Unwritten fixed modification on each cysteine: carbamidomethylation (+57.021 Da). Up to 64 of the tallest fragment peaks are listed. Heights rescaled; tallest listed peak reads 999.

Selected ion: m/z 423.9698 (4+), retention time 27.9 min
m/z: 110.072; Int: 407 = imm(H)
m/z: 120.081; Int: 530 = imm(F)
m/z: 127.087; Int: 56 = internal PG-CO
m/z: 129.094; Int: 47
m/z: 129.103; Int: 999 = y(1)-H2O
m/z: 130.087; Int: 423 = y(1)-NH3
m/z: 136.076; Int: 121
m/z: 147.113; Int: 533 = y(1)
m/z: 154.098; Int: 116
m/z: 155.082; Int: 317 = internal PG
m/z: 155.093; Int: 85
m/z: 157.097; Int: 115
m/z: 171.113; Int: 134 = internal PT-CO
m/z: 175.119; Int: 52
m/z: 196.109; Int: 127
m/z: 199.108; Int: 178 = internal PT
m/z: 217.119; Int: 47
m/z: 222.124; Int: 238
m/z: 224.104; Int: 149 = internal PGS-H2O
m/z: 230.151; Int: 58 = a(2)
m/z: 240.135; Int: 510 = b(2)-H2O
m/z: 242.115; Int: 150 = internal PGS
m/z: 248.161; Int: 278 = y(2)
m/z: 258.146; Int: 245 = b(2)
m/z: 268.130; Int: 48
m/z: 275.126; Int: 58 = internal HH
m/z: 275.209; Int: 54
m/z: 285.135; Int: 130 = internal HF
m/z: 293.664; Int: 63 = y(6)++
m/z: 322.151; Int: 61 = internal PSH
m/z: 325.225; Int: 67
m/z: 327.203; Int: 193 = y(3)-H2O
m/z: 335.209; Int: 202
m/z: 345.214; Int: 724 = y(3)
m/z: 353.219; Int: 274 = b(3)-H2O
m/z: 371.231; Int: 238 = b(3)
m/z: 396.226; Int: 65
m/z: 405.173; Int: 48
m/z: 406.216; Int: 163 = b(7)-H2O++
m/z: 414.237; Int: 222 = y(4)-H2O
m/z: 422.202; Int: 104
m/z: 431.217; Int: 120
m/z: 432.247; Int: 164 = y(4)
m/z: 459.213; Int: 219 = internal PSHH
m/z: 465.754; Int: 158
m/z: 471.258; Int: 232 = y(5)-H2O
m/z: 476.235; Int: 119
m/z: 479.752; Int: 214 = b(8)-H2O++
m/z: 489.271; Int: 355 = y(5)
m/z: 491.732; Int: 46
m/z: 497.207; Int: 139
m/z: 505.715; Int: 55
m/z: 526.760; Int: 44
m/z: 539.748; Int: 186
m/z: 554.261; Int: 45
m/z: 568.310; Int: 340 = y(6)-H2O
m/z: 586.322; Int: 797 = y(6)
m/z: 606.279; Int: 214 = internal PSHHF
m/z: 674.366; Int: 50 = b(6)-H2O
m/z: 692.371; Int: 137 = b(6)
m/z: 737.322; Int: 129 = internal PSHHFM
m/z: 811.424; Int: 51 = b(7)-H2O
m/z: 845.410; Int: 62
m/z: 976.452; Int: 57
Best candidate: EKIPSHHFMPGSPTK (very strong, 99%)
Elemental formula: C76H117N21O21S | Theoretical neutral mass: 1691.8454 Da | Matched intensity: 80% | Bonds covered: 9 of 14 | Taxon: Homo sapiens | Order not shown by the fragments: E1-K2, P4-H6, H7-M9

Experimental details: Taxon: Homo sapiens. Digestion of the proteins employed trypsin. The fragmentation method was HCD.